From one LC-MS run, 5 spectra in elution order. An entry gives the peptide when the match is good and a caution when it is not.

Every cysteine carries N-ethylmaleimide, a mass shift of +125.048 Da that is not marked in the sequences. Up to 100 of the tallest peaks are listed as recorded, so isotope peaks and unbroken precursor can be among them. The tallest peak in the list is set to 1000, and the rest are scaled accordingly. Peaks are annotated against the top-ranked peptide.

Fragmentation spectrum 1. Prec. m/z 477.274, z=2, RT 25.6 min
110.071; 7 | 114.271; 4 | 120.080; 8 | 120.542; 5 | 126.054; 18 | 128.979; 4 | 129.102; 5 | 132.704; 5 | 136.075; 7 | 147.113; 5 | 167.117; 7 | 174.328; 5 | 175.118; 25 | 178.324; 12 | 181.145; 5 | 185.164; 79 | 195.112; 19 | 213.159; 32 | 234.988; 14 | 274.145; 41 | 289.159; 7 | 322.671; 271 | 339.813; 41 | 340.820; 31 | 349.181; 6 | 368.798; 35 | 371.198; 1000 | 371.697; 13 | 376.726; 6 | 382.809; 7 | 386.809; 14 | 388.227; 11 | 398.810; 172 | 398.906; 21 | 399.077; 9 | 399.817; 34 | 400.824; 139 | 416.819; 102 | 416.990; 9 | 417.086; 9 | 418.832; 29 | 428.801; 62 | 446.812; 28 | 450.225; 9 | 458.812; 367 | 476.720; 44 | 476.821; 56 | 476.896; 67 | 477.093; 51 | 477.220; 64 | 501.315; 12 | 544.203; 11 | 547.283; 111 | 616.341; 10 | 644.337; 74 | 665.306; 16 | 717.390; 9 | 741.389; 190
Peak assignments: PP-CO internal 167.117, y1 175.118, a2 185.164, PP internal 195.112, b2 213.159, y5++ 274.145, y6++ 322.671, y7++ 371.198, y7++ isotope 371.697, y4 450.225, y5 547.283, y6 644.337, y7 741.389
Peptide: LVPPPSTSR
Assignment confidence: moderate
Observed mass: 952.533 Da

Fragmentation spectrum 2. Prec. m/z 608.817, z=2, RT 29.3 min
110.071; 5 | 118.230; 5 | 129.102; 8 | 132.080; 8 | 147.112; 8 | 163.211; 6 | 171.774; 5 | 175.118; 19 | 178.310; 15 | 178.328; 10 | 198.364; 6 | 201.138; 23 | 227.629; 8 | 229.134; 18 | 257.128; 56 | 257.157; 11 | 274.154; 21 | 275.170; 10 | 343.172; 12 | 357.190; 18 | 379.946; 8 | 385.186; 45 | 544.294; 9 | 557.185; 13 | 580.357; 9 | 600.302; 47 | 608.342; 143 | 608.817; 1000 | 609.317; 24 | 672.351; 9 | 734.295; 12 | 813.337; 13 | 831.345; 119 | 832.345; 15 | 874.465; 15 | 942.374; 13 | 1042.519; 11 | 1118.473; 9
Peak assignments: -
Peptide: not identified
Observed mass: 1215.619 Da

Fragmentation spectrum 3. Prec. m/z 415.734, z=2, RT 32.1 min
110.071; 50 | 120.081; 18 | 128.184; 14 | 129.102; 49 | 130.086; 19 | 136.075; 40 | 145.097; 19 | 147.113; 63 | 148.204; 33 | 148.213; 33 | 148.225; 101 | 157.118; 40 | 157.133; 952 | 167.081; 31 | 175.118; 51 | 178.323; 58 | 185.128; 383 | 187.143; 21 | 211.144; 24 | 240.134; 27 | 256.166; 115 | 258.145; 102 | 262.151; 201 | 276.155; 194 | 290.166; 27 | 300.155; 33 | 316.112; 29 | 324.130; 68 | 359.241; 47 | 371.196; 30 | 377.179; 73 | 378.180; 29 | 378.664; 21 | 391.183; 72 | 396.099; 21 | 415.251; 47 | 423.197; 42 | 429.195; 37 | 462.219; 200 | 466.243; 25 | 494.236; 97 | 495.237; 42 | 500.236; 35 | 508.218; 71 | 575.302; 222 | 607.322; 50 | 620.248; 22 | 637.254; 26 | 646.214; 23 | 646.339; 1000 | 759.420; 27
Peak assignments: y1-H2O 129.102, y1-NH3 130.086, y1 147.113, a2 157.133, b2 185.128, b3 256.166, y2-H2O 258.145, y2 276.155, LAD internal 300.155, ADE internal 316.112, y3 391.183, LADE internal 429.195, y4 462.219, y5 575.302, y6 646.339, y7 759.420
Peptide: ALALADEK
Assignment confidence: very high
Chemical formula: C36H63N9O13; Explained intensity: 69%; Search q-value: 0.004; Observed mass: 829.453 Da

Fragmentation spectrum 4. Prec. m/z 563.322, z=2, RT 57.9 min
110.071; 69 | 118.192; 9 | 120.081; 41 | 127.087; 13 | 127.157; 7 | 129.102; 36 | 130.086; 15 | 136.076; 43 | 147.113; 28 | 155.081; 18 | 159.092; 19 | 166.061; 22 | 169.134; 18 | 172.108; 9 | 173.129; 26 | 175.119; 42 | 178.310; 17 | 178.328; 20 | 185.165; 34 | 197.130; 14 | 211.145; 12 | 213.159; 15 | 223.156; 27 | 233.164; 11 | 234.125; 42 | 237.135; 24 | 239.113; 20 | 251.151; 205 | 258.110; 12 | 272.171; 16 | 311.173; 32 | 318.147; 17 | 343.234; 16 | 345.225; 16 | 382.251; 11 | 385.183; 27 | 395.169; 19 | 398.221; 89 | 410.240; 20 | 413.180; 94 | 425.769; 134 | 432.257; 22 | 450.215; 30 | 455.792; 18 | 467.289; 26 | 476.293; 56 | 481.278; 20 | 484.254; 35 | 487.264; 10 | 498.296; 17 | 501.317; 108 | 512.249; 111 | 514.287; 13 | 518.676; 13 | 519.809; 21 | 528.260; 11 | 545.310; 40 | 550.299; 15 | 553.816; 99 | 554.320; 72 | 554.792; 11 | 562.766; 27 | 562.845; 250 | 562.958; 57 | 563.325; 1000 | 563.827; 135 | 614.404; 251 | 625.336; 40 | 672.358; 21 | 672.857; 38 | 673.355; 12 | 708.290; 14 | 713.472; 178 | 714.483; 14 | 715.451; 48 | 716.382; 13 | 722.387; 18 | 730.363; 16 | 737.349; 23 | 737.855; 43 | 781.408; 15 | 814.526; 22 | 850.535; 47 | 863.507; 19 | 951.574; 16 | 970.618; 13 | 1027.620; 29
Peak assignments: -
Peptide: no reliable match
Observed mass: 1124.629 Da

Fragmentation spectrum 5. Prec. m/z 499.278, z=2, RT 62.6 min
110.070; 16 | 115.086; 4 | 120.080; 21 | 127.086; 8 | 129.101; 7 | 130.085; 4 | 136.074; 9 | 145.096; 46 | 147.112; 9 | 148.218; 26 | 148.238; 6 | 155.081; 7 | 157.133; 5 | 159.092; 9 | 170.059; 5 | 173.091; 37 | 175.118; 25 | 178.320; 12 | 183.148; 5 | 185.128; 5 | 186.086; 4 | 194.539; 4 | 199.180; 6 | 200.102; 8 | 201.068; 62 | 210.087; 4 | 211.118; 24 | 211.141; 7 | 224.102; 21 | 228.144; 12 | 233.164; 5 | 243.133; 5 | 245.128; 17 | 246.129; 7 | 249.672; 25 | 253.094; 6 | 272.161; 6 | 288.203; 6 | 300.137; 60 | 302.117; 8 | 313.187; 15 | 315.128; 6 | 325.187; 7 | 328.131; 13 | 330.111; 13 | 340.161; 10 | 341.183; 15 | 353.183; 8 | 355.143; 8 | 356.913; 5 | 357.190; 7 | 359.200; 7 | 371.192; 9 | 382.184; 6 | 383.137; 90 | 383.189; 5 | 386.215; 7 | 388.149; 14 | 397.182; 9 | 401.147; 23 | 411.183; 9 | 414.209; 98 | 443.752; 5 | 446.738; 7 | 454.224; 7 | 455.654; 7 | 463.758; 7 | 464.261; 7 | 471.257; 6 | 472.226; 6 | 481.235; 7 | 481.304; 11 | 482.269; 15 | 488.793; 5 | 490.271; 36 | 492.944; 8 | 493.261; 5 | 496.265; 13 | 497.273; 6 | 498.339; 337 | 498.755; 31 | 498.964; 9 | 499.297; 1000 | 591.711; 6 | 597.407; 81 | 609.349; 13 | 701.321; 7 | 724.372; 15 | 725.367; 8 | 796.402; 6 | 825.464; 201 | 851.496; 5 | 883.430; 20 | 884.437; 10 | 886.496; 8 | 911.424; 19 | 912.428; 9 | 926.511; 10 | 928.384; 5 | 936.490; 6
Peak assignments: a2 145.096, b2-H2O 155.081, b2 173.091, y1 175.118, y4++ 249.672, y2 288.203, CV-CO internal 300.137, TC-CO internal 302.117, CV internal 328.131, TC internal 330.111, b3-H2O 383.137, b3 401.147, y7++ 463.758, y7++ isotope 464.261, precursor-H2O++ 490.271, y5 597.407, y6 825.464, y7 926.511
Peptide: ATCVPILR
Assignment confidence: high
Chemical formula: C44H76N12O12S; Explained intensity: 24%; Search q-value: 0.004; Observed mass: 996.541 Da

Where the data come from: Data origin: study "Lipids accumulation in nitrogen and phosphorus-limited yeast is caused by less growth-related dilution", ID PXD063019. The study's record names Yarrowia lipolytica and Rhodotorula toruloides. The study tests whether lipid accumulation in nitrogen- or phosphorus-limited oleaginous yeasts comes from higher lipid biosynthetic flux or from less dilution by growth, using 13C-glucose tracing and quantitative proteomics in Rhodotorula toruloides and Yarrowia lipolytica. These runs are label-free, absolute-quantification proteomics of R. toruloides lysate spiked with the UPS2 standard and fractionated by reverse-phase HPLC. Experimental condition: strain: IFO0880; material: cells; method: label-free data-dependent acquisition, Orbitrap Fusion Lumos. Digested with trypsin. How were the ions fragmented? By HCD.